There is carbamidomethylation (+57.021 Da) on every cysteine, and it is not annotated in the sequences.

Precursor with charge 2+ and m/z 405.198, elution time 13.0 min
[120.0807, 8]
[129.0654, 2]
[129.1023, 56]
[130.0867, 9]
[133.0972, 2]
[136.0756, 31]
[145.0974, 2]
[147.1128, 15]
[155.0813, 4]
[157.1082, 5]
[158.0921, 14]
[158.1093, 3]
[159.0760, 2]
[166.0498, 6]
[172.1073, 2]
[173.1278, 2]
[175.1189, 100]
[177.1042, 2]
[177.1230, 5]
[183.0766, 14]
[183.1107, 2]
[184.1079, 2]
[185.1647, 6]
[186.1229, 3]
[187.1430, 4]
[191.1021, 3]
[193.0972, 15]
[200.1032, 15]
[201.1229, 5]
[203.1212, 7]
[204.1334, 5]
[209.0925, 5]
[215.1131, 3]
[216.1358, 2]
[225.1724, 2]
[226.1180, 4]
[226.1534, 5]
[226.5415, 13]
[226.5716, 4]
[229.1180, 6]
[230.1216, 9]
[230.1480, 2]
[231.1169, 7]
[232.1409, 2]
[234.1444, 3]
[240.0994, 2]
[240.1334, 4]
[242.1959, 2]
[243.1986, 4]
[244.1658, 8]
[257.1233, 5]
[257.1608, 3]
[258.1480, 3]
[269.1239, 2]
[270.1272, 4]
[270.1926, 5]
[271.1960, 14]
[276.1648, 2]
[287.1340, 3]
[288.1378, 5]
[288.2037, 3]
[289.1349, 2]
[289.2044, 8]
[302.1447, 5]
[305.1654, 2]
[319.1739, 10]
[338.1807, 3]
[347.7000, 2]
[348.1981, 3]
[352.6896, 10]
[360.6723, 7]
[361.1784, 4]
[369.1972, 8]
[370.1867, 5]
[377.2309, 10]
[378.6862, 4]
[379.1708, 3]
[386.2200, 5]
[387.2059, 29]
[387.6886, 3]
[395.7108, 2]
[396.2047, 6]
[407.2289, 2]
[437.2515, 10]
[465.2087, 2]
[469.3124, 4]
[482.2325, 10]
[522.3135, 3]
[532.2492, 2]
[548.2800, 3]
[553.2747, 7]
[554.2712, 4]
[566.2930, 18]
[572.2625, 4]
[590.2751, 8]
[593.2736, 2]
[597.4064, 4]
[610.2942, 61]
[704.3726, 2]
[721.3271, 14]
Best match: AQGAYSGR 0.99
Mods: none; Formula: C33H52N12O12; Matched intensity: 40%; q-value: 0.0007; Protein match: DUF2179 domain-containing protein (Ferpe_0217, H9UA25); Protein's organism: Fervidobacterium pennivorans; Residues the ladder does not order: A1-Q2
Peak annotations:
mz,ion
136.0756,imm(Y)
157.1082,y1-H2O
158.0921,y1-NH3
172.1073,a2
175.1189,y1
183.0766,b2-NH3
200.1032,b2
215.1131,y2-NH3
232.1409,y2
240.0994,b3-NH3
257.1233,b3
302.1447,y3-NH3
319.1739,y3
360.6723,y7-H2O²⁺
465.2087,y4-NH3
482.2325,y4
553.2747,y5
593.2736,y6-NH3
610.2942,y6
721.3271,y7-NH3

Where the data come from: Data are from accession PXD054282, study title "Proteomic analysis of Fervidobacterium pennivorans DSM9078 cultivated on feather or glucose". The sample is from Fervidobacterium pennivorans DSM 9078. Sample conditions: strain: DSM 9078; genome: CP003260. Protein cleavage by trypsin. Source instrument: Orbitrap Exploris 480.